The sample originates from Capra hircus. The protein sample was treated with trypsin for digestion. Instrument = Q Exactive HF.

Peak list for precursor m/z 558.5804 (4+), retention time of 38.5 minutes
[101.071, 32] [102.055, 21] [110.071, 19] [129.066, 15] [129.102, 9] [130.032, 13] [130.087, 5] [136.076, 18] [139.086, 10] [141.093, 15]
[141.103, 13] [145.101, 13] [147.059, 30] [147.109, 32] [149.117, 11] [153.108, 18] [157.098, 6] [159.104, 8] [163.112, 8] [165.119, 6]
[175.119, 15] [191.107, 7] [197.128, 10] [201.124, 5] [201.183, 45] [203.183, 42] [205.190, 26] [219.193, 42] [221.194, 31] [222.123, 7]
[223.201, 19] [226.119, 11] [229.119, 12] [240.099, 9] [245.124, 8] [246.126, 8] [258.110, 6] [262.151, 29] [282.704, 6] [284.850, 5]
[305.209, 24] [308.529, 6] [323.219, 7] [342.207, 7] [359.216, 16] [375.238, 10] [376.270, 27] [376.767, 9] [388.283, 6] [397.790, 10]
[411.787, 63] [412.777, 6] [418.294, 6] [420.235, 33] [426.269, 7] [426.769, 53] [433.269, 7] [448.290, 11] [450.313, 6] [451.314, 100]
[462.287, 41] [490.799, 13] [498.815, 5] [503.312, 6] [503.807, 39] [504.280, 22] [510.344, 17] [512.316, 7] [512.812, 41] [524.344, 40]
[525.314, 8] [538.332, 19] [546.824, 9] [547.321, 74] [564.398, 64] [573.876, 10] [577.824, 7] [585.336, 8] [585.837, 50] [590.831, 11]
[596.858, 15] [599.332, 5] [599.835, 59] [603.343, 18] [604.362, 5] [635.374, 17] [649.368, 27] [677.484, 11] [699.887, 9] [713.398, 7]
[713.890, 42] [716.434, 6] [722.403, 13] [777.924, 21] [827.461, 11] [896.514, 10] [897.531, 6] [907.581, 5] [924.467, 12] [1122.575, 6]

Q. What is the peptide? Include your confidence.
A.
#1 (+304.21)-DK(+304.21)ATC(+71.04)VEQILK(+304.21) | 0.90

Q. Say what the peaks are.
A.
101.071	imm. Q
102.055	imm. E
282.704	y2^2+
305.209	whole tag
420.235	b1
426.769	b2^2+
451.314	y1
462.287	b3^2+
503.807	b4-H2O^2+
512.812	b4^2+
564.398	y2
590.831	b5-H2O^2+
599.835	b5^2+
649.368	b6^2+
677.484	y3
713.890	b7^2+
777.924	b8^2+
897.531	y10-H2O^2+

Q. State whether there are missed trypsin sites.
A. missed=1; after K2.

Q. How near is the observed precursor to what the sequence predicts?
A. The calculated m/z equals 558.5854; accordingly, the error equals -8.9 ppm.

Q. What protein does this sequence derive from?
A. Serotransferrin (A0A8C2P2V7), residues 660 to 670; the same sequence is also encoded elsewhere (other genes: 2).